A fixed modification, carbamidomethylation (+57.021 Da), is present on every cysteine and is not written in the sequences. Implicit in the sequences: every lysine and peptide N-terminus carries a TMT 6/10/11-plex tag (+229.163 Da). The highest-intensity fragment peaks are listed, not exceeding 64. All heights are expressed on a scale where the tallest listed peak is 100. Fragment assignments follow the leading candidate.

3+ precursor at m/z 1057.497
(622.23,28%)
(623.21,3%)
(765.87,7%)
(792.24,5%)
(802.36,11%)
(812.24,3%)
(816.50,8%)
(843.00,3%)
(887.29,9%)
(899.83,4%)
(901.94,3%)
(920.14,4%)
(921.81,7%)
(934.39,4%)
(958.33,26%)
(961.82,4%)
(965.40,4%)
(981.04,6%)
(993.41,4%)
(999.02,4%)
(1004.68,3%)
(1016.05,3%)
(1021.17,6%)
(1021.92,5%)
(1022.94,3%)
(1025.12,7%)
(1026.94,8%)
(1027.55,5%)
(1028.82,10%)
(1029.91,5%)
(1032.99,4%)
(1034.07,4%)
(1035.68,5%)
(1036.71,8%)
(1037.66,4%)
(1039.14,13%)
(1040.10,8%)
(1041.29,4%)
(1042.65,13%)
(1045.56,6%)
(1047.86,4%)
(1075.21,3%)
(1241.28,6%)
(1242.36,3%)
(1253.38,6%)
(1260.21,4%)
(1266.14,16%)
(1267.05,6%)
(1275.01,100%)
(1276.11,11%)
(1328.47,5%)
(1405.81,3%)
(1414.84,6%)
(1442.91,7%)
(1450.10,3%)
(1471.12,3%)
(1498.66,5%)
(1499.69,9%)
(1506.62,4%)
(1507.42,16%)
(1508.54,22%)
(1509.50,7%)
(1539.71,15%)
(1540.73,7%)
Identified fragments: 1328.47 y12 | 1539.71 y14 | 1275.01 y23++ | 622.23 b4 | 816.50 b13++ | 965.40 b16++ | 1498.66 b26++ | 1266.14 y23-H2O++ | 623.21 b4 iso1 | 1540.73 y14 iso1
Top hit: GGYDGYRPSFSNTPNSGYTQSQFSAPR
Est. probability: 90%
Alternatives: nothing close
Modifications: only the fixed ones
Elemental formula: C136[13C]4H201N38[15N]O46
Monoisotopic mass: 3169.4692 Da
Share of listed intensity explained: 35%
Protein match: Caprin-1 (CAPRIN1, Q14444)
Residues: 634-660
Protein's organism: Homo sapiens
Measured neutral mass: 3169.469 Da

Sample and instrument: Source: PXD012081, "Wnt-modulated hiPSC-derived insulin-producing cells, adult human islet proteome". Sample origin: Homo sapiens. Recorded for this sample: run type: fraction series; material: hiPSC-derived pancreatic endocrine cells and adult pancreatic islets (mixed in TMT pool); extract: basic pH reversed-phase peptide fraction. Digestion of the proteins employed trypsin. Which instrument and fragmentation? Orbitrap Fusion and CID. Fragment masses are of low resolution, good to about 0.5 m/z.